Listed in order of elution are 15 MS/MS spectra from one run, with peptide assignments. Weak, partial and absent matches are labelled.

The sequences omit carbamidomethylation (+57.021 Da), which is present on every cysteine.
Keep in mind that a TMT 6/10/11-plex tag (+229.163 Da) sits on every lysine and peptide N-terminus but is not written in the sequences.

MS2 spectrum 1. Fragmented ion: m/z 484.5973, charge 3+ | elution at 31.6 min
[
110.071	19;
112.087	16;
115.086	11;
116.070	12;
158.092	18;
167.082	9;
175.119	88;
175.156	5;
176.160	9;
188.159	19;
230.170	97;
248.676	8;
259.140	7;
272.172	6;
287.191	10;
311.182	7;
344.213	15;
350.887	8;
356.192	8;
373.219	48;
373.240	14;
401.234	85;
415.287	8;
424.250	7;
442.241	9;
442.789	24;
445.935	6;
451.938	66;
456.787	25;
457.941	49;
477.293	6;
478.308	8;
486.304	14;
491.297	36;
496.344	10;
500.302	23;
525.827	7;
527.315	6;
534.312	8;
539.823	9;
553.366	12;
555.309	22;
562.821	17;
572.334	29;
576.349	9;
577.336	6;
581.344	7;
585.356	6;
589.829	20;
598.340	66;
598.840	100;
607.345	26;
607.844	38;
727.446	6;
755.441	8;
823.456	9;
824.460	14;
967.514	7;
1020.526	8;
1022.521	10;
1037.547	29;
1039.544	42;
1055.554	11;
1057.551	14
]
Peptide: GGGPGKS[Phospho]PTR
Match confidence: 0.99
Other candidates: none found
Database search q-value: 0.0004; Taxon: Homo sapiens
Marked peaks: 175.12 = y1; 373.22 = y3; 287.19 = b1; 344.21 = b2; 401.23 = b3; 555.31 = b5; 456.79 = b6^2+; 158.09 = y1-NH3; 259.14 = y2-NH3; 356.19 = y3-NH3; 442.24 = y4-H3PO4; 477.29 = y7-H3PO4^2+; 534.31 = y9-H3PO4^2+; 491.30 = b7-H3PO4^2+; 539.82 = b8-H3PO4^2+; 373.24 = a3; 527.32 = a5; 451.94 = precursor-H3PO4^3+; 112.09 = imm. R-NH3; 230.17 = cleaved tag

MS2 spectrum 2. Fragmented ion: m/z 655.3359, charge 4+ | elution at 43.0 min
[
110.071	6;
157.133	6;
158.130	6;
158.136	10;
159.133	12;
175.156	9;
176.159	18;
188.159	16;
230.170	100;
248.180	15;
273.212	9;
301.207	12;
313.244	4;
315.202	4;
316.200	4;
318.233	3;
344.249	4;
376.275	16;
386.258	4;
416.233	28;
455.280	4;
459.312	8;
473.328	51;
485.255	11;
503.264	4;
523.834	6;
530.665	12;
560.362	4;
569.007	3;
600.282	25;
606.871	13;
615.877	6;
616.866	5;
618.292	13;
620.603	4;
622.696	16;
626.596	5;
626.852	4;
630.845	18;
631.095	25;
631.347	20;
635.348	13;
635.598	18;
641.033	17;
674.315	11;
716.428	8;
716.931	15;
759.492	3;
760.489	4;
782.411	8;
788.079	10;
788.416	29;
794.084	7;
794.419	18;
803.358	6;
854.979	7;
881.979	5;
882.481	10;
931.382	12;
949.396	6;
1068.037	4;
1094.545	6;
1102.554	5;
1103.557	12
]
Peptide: ADSDS[Phospho]EDKGEESKPK
Match confidence: 0.85
Other candidates: another sequence or form 0.15
Taxon: Homo sapiens
Marked peaks: 376.28 = y1; 473.33 = y2; 459.31 = y4^2+; 523.83 = y5^2+; 616.87 = y7^2+; 530.67 = y8^3+; 569.01 = y9^3+; 301.21 = b1; 416.23 = b2; 503.26 = b3; 618.29 = b4; 485.26 = b3-H2O; 600.28 = b4-H2O; 931.38 = b7-H3PO4; 273.21 = a1; 630.85 = precursor-H3PO4^4+; 230.17 = cleaved tag; 631.10 = precursor-H3PO4^4+ M+1; 631.35 = precursor-H3PO4^4+ M+2

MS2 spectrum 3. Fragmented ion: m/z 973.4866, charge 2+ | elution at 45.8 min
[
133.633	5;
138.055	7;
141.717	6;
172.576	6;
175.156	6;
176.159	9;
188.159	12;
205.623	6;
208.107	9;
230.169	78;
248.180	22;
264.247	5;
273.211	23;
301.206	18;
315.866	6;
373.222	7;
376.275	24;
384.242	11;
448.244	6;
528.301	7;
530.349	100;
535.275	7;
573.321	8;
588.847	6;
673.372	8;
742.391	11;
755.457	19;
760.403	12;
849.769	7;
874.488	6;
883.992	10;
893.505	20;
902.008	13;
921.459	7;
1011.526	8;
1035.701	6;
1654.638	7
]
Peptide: AM[Oxidation]STTSISS[Phospho]PQPGK
Match confidence: 0.40
Other candidates: AM[Oxidation]ST[Phospho]TSISSPQPGK 0.20; AM[Oxidation]STT[Phospho]SISSPQPGK 0.15; AM[Oxidation]STTS[Phospho]ISSPQPGK 0.10; another sequence or form 0.15
Marked peaks for the first candidate: 376.28 = y1; 530.35 = y3; 755.46 = y5; 301.21 = b1; 448.24 = b2; 535.28 = b3; 384.24 = b2-CH4SO; 673.37 = b5-CH4SO; 760.40 = b6-CH4SO; 273.21 = a1; 230.17 = cleaved tag

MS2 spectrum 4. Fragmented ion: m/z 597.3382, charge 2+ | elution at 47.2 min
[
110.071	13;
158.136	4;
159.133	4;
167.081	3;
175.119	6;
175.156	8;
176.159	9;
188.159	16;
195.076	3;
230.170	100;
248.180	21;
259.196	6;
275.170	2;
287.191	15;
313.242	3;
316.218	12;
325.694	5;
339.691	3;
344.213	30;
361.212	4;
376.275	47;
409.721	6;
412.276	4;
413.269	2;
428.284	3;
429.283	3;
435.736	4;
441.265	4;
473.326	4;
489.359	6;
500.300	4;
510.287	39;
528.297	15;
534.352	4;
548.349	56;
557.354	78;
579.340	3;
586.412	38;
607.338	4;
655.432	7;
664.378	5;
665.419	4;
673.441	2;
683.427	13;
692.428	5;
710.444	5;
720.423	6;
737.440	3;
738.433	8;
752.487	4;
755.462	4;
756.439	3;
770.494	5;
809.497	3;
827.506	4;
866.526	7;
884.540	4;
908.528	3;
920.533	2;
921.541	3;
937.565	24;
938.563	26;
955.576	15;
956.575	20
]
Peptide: GGPS[Phospho]PLK
Match confidence: 0.99
Other candidates: none found
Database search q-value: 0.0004
Marked peaks: 376.28 = y1; 489.36 = y2; 586.41 = y3; 287.19 = b1; 344.21 = b2; 441.27 = b3; 655.43 = y4-H3PO4; 752.49 = y5-H3PO4; 510.29 = b4-H3PO4; 607.34 = b5-H3PO4; 720.42 = b6-H3PO4; 259.20 = a1; 316.22 = a2; 413.27 = a3; 548.35 = precursor-H3PO4^2+; 230.17 = cleaved tag

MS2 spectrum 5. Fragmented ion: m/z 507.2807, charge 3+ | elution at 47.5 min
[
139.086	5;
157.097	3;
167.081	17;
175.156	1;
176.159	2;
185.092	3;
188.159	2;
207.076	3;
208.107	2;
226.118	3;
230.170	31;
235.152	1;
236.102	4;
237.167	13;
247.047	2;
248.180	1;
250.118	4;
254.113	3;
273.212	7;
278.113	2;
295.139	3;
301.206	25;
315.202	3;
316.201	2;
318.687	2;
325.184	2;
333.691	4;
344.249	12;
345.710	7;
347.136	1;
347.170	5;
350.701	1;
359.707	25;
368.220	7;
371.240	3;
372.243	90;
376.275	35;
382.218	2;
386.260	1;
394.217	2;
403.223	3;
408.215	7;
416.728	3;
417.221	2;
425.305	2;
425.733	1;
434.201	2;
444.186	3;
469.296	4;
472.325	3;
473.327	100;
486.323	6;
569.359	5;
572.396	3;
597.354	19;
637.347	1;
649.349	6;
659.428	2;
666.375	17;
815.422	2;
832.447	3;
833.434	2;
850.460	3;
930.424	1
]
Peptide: AAPQS[Phospho]PSVPK
Match confidence: 0.99
Other candidates: none found
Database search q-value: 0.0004; Taxon: Homo sapiens
Marked peaks: 376.28 = y1; 473.33 = y2; 237.17 = y2^2+; 572.40 = y3; 659.43 = y4; 301.21 = b1; 372.24 = b2; 469.30 = b3; 597.35 = b4; 666.38 = b5-H3PO4; 850.46 = b7-H3PO4; 930.42 = b7-H2O; 273.21 = a1; 344.25 = a2; 569.36 = a4; 157.10 = PS-CO internal; 167.08 = PS-H2O internal; 185.09 = PS internal; 226.12 = PQ internal; 230.17 = cleaved tag

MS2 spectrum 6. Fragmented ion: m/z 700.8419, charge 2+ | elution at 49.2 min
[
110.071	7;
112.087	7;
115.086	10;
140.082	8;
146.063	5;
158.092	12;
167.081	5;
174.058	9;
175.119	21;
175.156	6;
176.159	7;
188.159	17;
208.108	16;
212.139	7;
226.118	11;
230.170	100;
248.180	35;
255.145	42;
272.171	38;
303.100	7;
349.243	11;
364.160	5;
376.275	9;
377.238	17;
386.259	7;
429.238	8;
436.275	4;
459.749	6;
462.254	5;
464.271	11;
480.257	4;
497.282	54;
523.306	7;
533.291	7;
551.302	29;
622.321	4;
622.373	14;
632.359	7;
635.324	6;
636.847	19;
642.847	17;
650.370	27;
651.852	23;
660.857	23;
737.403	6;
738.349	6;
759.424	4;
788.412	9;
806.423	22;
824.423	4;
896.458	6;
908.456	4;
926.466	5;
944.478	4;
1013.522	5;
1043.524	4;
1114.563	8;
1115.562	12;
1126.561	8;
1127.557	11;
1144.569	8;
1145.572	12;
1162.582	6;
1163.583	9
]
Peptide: FSSVSS[Phospho]PQPR
Match confidence: 0.99
Other candidates: none found
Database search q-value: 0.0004; Taxon: Homo sapiens
Marked peaks: 175.12 = y1; 272.17 = y2; 497.28 = y4; 377.24 = b1; 464.27 = b2; 551.30 = b3; 650.37 = b4; 737.40 = b5; 158.09 = y1-NH3; 255.15 = y2-NH3; 480.26 = y4-NH3; 926.47 = y9-H3PO4; 533.29 = b3-H2O; 632.36 = b4-H2O; 806.42 = b6-H3PO4; 349.24 = a1; 436.28 = a2; 523.31 = a3; 622.37 = a4; 651.85 = precursor-H3PO4^2+; 226.12 = PQ internal; 112.09 = imm. R-NH3; 230.17 = cleaved tag

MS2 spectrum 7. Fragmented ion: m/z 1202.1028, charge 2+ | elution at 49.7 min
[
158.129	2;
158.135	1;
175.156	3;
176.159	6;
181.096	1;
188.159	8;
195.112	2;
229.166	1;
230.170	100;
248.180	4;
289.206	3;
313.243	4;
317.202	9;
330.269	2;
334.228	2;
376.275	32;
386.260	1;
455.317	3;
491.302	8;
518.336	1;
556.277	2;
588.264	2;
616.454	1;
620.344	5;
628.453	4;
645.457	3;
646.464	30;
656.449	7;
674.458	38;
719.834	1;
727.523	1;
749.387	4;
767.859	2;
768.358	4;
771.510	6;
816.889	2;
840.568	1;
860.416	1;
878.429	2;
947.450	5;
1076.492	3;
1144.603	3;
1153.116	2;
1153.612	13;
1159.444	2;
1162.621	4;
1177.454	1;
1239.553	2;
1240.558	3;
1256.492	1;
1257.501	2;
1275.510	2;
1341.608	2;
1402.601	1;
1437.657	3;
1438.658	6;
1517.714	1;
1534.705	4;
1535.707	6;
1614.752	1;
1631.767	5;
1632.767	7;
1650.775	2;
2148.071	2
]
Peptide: SKPPPTYES[Phospho]EEEDK
Match confidence: 0.99
Other candidates: none found
Taxon: Homo sapiens
Marked peaks: 376.28 = y1; 491.30 = y2; 620.34 = y3; 749.39 = y4; 878.43 = y5; 317.20 = b1; 674.46 = b2; 771.51 = b3; 860.42 = y5-H2O; 947.45 = y6-H3PO4; 1076.49 = y7-H3PO4; 1239.55 = y8-H3PO4; 1437.66 = y10-H3PO4; 1534.71 = y11-H3PO4; 767.86 = y11-H3PO4^2+; 1631.77 = y12-H3PO4; 656.45 = b2-H2O; 289.21 = a1; 646.46 = a2; 1153.12 = precursor-H3PO4^2+; 195.11 = PP internal; 455.32 = KP internal; 556.28 = PPPTY internal; 588.26 = PPTYE internal; 230.17 = cleaved tag; 768.36 = y11-H3PO4^2+ M+1; 1240.56 = y8-H3PO4 M+1; 1535.71 = y11-H3PO4 M+1; 1632.77 = y12-H3PO4 M+1

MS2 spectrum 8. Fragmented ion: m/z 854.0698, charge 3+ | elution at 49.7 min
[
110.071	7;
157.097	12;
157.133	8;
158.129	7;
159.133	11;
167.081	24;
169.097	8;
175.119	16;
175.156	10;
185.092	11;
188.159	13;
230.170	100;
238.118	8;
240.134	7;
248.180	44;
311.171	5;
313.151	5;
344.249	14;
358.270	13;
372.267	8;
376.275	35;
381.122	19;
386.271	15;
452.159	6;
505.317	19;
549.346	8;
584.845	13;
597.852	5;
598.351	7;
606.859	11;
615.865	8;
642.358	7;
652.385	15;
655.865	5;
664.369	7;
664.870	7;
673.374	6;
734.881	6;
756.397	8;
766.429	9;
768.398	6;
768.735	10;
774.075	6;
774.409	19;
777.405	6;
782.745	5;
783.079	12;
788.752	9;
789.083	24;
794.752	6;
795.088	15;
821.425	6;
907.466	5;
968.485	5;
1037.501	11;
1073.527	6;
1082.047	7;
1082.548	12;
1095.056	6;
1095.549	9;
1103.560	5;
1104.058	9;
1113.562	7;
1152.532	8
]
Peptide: RKPSTS[Phospho]DDS[Phospho]DSNFEK
Match confidence: 0.50
Other candidates: RKPST[Phospho]SDDS[Phospho]DSNFEK 0.15; RKPS[Phospho]TSDDS[Phospho]DSNFEK 0.15; RKPSTS[Phospho]DDSDS[Phospho]NFEK 0.10
Taxon: Homo sapiens
Marked peaks for the first candidate: 376.28 = y1; 505.32 = y2; 652.39 = y3; 766.43 = y4; 968.49 = y6; 386.27 = b1; 372.27 = b2^2+; 1037.50 = y7-H3PO4; 1152.53 = y8-H3PO4; 549.35 = b6-H3PO4^2+; 606.86 = b7-H3PO4^2+; 664.37 = b8-H3PO4^2+; 230.17 = cleaved tag; 664.87 = b8-H3PO4^2+ M+1

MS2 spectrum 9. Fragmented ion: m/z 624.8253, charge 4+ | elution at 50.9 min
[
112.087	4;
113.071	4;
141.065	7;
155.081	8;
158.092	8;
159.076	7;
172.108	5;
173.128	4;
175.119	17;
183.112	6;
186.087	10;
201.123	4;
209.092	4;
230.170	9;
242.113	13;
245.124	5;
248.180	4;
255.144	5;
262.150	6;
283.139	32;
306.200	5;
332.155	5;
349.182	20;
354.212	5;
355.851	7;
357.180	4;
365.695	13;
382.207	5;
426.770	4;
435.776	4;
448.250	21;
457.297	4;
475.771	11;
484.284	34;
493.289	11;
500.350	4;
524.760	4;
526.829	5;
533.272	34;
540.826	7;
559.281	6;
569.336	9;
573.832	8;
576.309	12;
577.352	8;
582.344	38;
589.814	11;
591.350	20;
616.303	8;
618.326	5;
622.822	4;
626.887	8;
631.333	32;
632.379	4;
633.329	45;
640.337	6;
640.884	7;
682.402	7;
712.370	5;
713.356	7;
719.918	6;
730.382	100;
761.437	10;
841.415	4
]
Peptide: RRS[Phospho]IQDLTVTGTEPGQVSSR
Match confidence: 0.99
Other candidates: none found
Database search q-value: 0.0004; Taxon: Homo sapiens
Marked peaks: 175.12 = y1; 262.15 = y2; 349.18 = y3; 448.25 = y4; 576.31 = y5; 633.33 = y6; 730.38 = y7; 365.70 = y7^2+; 533.27 = b6^2+; 355.85 = b6^3+; 589.81 = b7^2+; 640.34 = b8^2+; 158.09 = y1-NH3; 245.12 = y2-NH3; 332.16 = y3-NH3; 559.28 = y5-NH3; 616.30 = y6-NH3; 712.37 = y7-H2O; 713.36 = y7-NH3; 357.18 = y7-NH3^2+; 841.42 = y8-H2O; 306.20 = b3-H3PO4^2+; 426.77 = b5-H3PO4^2+; 484.28 = b6-H3PO4^2+; 524.76 = b6-NH3^2+; 540.83 = b7-H3PO4^2+; 591.35 = b8-H3PO4^2+; 631.33 = b8-H2O^2+; 640.88 = b9-H3PO4^2+; 719.92 = b11-H3PO4^2+; 141.07 = TG-H2O internal; 155.08 = PG internal; 159.08 = TG internal; 173.13 = TV-CO internal; 183.11 = TV-H2O internal; 186.09 = GQ internal; 201.12 = TV internal; 283.14 = PGQ internal; 382.21 = PGQV internal; 112.09 = imm. R-NH3; 230.17 = cleaved tag

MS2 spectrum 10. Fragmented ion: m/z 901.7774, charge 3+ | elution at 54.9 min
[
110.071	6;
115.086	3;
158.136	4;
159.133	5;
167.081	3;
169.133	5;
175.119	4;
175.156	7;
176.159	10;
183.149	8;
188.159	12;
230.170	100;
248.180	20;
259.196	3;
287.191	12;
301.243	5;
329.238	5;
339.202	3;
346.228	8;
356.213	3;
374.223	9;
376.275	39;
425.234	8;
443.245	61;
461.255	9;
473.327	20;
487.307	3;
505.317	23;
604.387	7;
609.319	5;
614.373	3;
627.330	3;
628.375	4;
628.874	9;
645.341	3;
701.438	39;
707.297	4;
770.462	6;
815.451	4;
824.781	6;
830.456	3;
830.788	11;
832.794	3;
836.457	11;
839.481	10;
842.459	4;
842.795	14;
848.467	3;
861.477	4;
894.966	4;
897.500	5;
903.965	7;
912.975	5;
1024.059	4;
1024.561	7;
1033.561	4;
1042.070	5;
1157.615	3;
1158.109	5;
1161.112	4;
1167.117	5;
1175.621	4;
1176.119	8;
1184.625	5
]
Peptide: GSSPSIRPIQGSQGSS[Phospho]S[Phospho]PVEK
Match confidence: 0.35
Other candidates: GSSPSIRPIQGSQGS[Phospho]SS[Phospho]PVEK 0.25; GSSPSIRPIQGS[Phospho]QGSSS[Phospho]PVEK 0.20; another sequence or form 0.20
Taxon: Homo sapiens
Marked peaks for the first candidate: 376.28 = y1; 505.32 = y2; 604.39 = y3; 701.44 = y4; 287.19 = b1; 374.22 = b2; 461.26 = b3; 645.34 = b5; 487.31 = y2-H2O; 770.46 = y5-H3PO4; 356.21 = b2-H2O; 443.25 = b3-H2O; 627.33 = b5-H2O; 897.50 = b7-NH3; 259.20 = a1; 346.23 = a2; 339.20 = PIQ internal; 230.17 = cleaved tag

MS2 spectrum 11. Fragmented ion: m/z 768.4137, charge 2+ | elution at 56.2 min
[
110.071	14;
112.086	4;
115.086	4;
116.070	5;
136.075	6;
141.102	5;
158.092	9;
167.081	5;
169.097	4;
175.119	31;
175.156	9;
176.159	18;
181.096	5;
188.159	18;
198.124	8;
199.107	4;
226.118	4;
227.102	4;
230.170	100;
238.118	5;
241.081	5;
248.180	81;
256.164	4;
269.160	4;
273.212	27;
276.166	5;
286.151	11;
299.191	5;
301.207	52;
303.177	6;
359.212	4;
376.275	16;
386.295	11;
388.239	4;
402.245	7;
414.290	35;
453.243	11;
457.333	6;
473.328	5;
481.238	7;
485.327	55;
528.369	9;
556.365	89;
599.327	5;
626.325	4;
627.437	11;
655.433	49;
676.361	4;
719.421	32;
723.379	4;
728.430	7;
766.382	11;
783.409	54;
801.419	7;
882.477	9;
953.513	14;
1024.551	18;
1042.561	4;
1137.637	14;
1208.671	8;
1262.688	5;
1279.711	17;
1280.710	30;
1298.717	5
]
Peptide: ALAAVPSAGS[Phospho]VQR
Match confidence: 0.80
Other candidates: ALAAVPS[Phospho]AGSVQR 0.20
Taxon: Homo sapiens
Marked peaks for the first candidate: 175.12 = y1; 303.18 = y2; 402.25 = y3; 301.21 = b1; 414.29 = b2; 485.33 = b3; 556.37 = b4; 655.43 = b5; 158.09 = y1-NH3; 286.15 = y2-NH3; 599.33 = y6-H3PO4; 783.41 = y8-H3PO4; 882.48 = y9-H3PO4; 953.51 = y10-H3PO4; 1024.55 = y11-H3PO4; 1137.64 = y12-H3PO4; 273.21 = a1; 386.30 = a2; 457.33 = a3; 528.37 = a4; 627.44 = a5; 719.42 = precursor-H3PO4^2+; 256.16 = LAA internal; 112.09 = imm. R-NH3; 230.17 = cleaved tag

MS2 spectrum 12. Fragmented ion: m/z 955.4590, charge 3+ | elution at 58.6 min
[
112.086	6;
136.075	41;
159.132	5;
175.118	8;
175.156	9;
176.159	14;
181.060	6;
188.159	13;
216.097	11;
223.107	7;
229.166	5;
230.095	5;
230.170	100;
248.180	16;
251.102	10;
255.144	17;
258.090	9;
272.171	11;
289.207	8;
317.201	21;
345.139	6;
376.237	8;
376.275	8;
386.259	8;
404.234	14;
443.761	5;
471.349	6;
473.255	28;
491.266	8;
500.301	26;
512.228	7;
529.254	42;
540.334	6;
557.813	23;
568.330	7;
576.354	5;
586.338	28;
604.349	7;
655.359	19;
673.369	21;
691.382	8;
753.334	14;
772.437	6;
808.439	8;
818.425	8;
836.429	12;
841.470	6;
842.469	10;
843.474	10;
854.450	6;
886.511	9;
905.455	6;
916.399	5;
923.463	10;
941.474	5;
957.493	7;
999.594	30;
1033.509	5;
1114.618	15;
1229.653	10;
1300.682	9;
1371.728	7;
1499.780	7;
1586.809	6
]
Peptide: SSSISYSQES[Phospho]GAAADDIKPCPR
Match confidence: 0.55
Other candidates: SSSISYS[Phospho]QESGAAADDIKPCPR 0.40
Taxon: Homo sapiens
Marked peaks for the first candidate: 175.12 = y1; 272.17 = y2; 529.25 = y4; 886.51 = y5; 443.76 = y5^2+; 999.59 = y6; 500.30 = y6^2+; 1114.62 = y7; 557.81 = y7^2+; 1229.65 = y8; 1300.68 = y9; 1371.73 = y10; 1499.78 = y12; 317.20 = b1; 404.23 = b2; 491.27 = b3; 604.35 = b4; 691.38 = b5; 854.45 = b6; 941.47 = b7; 255.14 = y2-NH3; 512.23 = y4-NH3; 473.26 = b3-H2O; 586.34 = b4-H2O; 673.37 = b5-H2O; 836.43 = b6-H2O; 923.46 = b7-H2O; 289.21 = a1; 376.24 = a2; 576.35 = a4; 216.10 = SQ internal; 223.11 = SY-CO internal; 230.10 = PC-CO internal; 251.10 = SY internal; 258.09 = PC internal; 345.14 = SQE internal; 471.35 = IK internal; 112.09 = imm. R-NH3; 136.08 = imm. Y; 230.17 = cleaved tag

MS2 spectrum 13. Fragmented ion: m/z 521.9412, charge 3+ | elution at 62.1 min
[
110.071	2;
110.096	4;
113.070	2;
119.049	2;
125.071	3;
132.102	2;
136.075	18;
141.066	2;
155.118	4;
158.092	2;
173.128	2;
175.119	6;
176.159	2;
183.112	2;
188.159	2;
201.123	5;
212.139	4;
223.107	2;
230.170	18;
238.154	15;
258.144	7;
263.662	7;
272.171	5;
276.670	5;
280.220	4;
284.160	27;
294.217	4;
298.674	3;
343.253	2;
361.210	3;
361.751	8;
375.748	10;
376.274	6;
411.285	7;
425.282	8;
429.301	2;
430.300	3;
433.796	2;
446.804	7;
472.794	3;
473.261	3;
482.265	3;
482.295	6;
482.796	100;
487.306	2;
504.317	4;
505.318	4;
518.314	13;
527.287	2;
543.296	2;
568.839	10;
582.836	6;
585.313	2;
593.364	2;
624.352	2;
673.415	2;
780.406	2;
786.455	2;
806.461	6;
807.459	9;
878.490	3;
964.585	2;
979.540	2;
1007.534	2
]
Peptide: KYVDAET[Phospho]SL
Match confidence: 0.75
Other candidates: KYVDAETS[Phospho]L 0.20
Taxon: Homo sapiens
Marked peaks for the first candidate: 132.10 = y1; 294.22 = b1^2+; 375.75 = b2^2+; 425.28 = b3^2+; 964.59 = b4; 482.80 = b4^2+; 518.31 = b5^2+; 582.84 = b6^2+; 201.12 = y2-H2O; 624.35 = b7-H3PO4^2+; 136.08 = imm. Y; 230.17 = cleaved tag

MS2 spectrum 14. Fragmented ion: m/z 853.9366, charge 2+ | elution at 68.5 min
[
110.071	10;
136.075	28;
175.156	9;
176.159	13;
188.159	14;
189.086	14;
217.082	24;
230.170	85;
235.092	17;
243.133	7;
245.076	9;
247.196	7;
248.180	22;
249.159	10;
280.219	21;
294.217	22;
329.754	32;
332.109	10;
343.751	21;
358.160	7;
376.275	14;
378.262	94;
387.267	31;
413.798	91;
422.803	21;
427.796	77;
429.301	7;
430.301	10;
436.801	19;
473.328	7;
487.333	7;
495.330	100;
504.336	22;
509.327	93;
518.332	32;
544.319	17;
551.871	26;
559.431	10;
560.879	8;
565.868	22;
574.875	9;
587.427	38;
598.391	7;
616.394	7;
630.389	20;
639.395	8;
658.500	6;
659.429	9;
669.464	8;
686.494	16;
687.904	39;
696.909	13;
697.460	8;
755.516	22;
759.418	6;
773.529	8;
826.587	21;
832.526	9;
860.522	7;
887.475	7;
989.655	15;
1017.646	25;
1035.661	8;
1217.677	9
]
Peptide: KVSVYLEDT[Phospho]D
Match confidence: 0.95
Other candidates: none found
Taxon: Homo sapiens
Marked peaks: 587.43 = b1; 686.49 = b2; 773.53 = b3; 1035.66 = b5; 518.33 = b5^2+; 574.88 = b6^2+; 639.40 = b7^2+; 696.91 = b8^2+; 217.08 = y2-H3PO4; 332.11 = y3-H3PO4; 669.46 = b2-NH3; 755.52 = b3-H2O; 1017.65 = b5-H2O; 509.33 = b5-H2O^2+; 565.87 = b6-H2O^2+; 630.39 = b7-H2O^2+; 687.90 = b8-H2O^2+; 559.43 = a1; 658.50 = a2; 358.16 = LED internal; 136.08 = imm. Y; 230.17 = cleaved tag

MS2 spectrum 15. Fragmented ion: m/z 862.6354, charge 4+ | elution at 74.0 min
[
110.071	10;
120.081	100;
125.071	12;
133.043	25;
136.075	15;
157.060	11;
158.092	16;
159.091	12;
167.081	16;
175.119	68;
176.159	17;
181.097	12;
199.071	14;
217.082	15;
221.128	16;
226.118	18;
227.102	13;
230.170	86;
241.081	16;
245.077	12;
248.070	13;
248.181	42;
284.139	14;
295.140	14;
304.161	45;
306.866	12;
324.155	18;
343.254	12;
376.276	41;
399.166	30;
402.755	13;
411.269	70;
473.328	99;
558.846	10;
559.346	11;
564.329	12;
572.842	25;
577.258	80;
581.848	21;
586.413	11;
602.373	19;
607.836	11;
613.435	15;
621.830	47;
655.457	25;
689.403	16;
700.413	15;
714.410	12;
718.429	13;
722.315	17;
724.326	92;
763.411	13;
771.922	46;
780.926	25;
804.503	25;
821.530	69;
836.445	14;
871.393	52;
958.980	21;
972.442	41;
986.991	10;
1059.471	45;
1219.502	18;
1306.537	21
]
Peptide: LRRPS[Phospho]PPEPWDEEDGASCSTFFGSEER
Match confidence: 0.99
Other candidates: none found
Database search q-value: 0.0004; Taxon: Homo sapiens
Marked peaks: 175.12 = y1; 304.16 = y2; 577.26 = y5; 724.33 = y6; 871.39 = y7; 972.44 = y8; 1059.47 = y9; 1219.50 = y10; 1306.54 = y11; 343.25 = b1; 655.46 = b3; 621.83 = b8^2+; 158.09 = y1-NH3; 821.53 = b5-H3PO4; 411.27 = b5-H3PO4^2+; 572.84 = b8-H3PO4^2+; 714.41 = b10-H3PO4^2+; 771.92 = b11-H3PO4^2+; 836.45 = b12-H3PO4^2+; 986.99 = b15-H3PO4^2+; 199.07 = SE-H2O internal; 217.08 = SE internal; 227.10 = PE internal; 245.08 = DE internal; 248.07 = SC internal; 284.14 = PW internal; 324.16 = PPE internal; 399.17 = PWD internal; 722.32 = PPEPWD internal; 120.08 = imm. F; 133.04 = imm. C(cam); 159.09 = imm. W; 230.17 = cleaved tag

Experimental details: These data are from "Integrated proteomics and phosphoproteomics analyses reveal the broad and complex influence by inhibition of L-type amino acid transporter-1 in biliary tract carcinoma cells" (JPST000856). Source species: Homo sapiens. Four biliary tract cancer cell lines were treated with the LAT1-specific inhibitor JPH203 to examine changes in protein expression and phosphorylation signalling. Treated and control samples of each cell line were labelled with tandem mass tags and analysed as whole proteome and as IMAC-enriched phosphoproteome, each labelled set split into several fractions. The sample was digested using trypsin. Note that the instrument was Q Exactive.